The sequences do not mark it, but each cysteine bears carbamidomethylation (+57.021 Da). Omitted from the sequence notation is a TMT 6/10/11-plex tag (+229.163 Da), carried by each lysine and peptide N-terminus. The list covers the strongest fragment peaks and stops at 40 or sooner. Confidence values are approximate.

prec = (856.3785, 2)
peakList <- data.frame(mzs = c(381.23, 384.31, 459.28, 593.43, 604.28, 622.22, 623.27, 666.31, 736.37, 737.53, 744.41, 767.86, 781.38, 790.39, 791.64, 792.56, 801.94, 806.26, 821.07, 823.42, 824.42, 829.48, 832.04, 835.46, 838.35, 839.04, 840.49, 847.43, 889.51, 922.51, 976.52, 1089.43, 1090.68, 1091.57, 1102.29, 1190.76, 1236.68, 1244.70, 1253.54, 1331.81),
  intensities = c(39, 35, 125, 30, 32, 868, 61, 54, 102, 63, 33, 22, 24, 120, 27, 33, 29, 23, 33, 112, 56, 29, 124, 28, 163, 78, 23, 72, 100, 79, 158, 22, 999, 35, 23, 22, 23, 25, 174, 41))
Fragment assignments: [(381.23, "y3+"), (459.28, "b2+"), (604.28, "y6-H2O+"), (622.22, "y6+"), (623.27, "y6+ 13C"), (736.37, "y7+"), (737.53, "y7+ 13C"), (790.39, "b5+"), (806.26, "y8-NH3+"), (823.42, "y8+"), (824.42, "y8+ 13C"), (847.43, "parent-H2O++"), (889.51, "b6+"), (922.51, "y9+"), (976.52, "b7+"), (1090.68, "b8+"), (1091.57, "b8+ 13C"), (1236.68, "y12-NH3+"), (1244.70, "b10+"), (1253.54, "y12+"), (1331.81, "b11+")]
Proposed peptide: TQPSM[Oxidation]VSNPGSCSD (prob. 0.99)
PTMs: oxidation on M5; Calculated mass: 1710.7392 Da; Precursor mass error: +1.9 ppm; Backbone bonds with an ion: 7 of 13; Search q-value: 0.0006; From protein: E3 ubiquitin-protein ligase makorin-2 (MKRN2, Q9H000); Protein positions: 122-135; Protein's organism: Homo sapiens; Measured neutral mass: 1710.742 Da; Termini: one end was not made by the enzyme

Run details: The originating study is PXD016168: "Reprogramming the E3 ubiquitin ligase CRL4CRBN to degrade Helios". This one is from Homo sapiens. Recorded for this sample: run type: fraction series; strain: Jurkat; material: cells; health: T-cell acute lymphoblastic leukemia cell line; time: 4 hours; tmt channels: vehicle (DMSO) x3, ALV1 1 µM, ALV2 1 µM; fraction: 19. The protease here was trypsin. Data were collected with CID fragmentation on Orbitrap Fusion Lumos. MS2 resolution: low (0.5 m/z tolerance).